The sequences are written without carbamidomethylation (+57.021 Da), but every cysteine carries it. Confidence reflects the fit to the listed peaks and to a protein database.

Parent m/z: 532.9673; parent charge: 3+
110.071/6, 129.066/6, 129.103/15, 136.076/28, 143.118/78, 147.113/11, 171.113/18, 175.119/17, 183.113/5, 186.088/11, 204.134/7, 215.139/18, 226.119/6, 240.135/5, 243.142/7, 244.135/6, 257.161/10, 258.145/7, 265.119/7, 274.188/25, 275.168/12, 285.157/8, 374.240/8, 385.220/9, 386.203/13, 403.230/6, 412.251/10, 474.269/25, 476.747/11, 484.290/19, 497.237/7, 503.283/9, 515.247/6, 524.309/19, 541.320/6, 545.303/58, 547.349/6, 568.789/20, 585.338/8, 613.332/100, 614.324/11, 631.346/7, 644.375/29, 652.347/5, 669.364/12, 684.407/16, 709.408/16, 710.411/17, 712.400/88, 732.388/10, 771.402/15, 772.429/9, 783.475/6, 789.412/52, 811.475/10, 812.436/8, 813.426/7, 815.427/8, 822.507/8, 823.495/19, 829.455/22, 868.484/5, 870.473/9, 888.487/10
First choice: GINKQQVGQVAAEVR - 99%
Molecular formula: C67H117N23O22
Theoretical neutral mass: 1595.8744 Da
Mass error: +3.6 ppm
Observed mass: 1595.880 Da
Peak assignments: y1 = 175.119; y2 = 274.188; y3 = 403.230; y4 = 474.269; y5 = 545.303; y6 = 644.375; y7 = 772.429; y8 = 829.455; b2 = 171.113; b3 = 285.157; b6 = 669.364; y3-H2O = 385.220; y3-NH3 = 386.203; y8-NH3 = 812.436; b6-NH3 = 652.347; a2 = 143.118; a3 = 257.161
Looks chimeric with: RVEVEVVGTQEVQK, charge 3, m/z 533.96; its peaks: y1 = 147.113; y3 = 374.240; b4 = 484.290; y4 = 503.283; b5 = 613.332; y5 = 631.346; b6 = 712.400; y6 = 732.388; y7 = 789.412; y8 = 888.487

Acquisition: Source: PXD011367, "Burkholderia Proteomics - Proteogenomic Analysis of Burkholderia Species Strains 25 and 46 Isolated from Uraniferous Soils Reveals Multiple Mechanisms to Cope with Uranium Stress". Origin (species): Burkholderia sp. H5.7(2011). The sample: strain: SRS-46; genome: SAMN08567954; material: cells; treatment: untreated (no uranium); dose: 0 µM uranium; time: 1 day; medium: 4 M medium with 0.04% yeast extract. Proteolysis: trypsin. Recorded on Q Exactive.